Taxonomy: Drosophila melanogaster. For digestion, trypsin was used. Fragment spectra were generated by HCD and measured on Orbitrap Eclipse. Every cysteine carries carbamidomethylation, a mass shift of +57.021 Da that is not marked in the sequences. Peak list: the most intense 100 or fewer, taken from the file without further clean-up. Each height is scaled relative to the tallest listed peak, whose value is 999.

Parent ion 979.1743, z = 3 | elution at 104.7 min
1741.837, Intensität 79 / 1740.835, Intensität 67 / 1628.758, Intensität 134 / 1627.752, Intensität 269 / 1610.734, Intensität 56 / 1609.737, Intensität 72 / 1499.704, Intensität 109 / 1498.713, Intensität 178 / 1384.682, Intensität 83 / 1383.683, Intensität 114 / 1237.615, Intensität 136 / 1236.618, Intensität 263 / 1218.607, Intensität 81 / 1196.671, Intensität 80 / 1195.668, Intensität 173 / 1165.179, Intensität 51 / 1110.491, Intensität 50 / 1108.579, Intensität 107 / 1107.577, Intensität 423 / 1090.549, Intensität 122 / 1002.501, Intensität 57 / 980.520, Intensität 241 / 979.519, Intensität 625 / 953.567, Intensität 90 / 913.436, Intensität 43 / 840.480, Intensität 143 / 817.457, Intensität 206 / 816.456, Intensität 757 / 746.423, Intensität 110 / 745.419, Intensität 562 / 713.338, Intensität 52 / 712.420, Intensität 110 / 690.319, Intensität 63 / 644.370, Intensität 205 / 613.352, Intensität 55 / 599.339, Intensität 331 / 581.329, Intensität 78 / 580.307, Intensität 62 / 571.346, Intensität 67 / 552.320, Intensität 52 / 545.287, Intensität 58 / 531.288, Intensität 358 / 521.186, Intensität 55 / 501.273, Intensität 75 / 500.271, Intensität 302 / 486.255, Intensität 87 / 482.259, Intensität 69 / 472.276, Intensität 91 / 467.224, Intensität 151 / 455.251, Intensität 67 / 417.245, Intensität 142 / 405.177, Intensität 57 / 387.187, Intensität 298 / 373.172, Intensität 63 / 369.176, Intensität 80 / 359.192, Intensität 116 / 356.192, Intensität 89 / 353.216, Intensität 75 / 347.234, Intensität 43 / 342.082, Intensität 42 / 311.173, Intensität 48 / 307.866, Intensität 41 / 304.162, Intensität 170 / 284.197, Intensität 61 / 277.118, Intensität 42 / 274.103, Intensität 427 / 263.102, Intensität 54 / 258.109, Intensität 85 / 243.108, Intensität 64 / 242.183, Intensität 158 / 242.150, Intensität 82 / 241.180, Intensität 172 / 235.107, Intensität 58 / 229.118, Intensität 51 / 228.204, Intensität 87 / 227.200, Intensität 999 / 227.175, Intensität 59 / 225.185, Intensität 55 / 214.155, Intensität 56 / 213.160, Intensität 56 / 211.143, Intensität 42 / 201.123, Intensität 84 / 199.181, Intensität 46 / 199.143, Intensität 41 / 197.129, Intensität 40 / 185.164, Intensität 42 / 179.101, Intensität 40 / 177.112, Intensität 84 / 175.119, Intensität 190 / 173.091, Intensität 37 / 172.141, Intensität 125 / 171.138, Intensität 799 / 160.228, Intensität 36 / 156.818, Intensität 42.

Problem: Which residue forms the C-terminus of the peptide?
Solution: R = arginine.

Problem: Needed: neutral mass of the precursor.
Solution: Applying (m/z − 1.00728) × 3 yields 2934.501 Da.

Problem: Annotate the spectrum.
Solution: 173.091 is int(AT); 175.119 is y1+; 185.164 is int(IV-CO); 199.181 is int(LI-CO); 201.123 is int(DL-CO); 213.160 is int(IV); 214.155 is int(IQ-CO); 227.175 is int(LI); 229.118 is int(DL); 235.107 is int(YA); 242.150 is int(IQ); 243.108 is int(GNA); 258.109 is int(EQ); 263.102 is int(DF); 274.103 is b3+; 277.118 is int(FE); 304.162 is y2+; 356.192 is int(LGNA); 359.192 is a4+; 369.176 is b4-H2O+; 387.187 is b4+; 405.177 is int(FEQ); 417.245 is y3+; 472.276 is a5+; 482.259 is b5-H2O+; 500.271 is b5+; 501.273 is b5+ iso1; 521.186 is int(EDFE); 531.288 is y4+; 545.287 is y9-H2O++; 571.346 is a6+; 581.329 is b6-H2O+; 599.339 is b6+; 644.370 is y5+; 712.420 is b7+; 745.419 is y6+; 746.423 is y6+ iso1; 816.456 is y7+; 817.457 is y7+ iso1; 840.480 is b8+; 953.567 is b9+; 1090.549 is y9-NH3+; 1107.577 is y9+; 1108.579 is y9+ iso1; 1195.668 is b12+; 1196.671 is b12+ iso1; 1236.618 is y10+; 1237.615 is y10+ iso1; 1383.683 is y11+; 1384.682 is y11+ iso1; 1498.713 is y12+; 1499.704 is y12+ iso1; 1609.737 is y13-H2O+; 1610.734 is y13-H2O+ iso1; 1627.752 is y13+; 1628.758 is y13+ iso1; 1740.835 is y14+; 1741.837 is y14+ iso1

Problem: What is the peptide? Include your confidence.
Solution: TGDLIVIQLGNAIEDFEQYATLNIER (99%)

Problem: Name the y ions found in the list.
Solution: y1, y2, y3, y4, y5, y6, y7, y9, y10, y11, y12, y13 and y14.

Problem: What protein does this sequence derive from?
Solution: Vitellogenin-2 (Yp2, P02844), residues 202 to 227.

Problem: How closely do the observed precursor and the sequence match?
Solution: Using the theoretical m/z of 979.1731, one obtains an error of +1.2 ppm.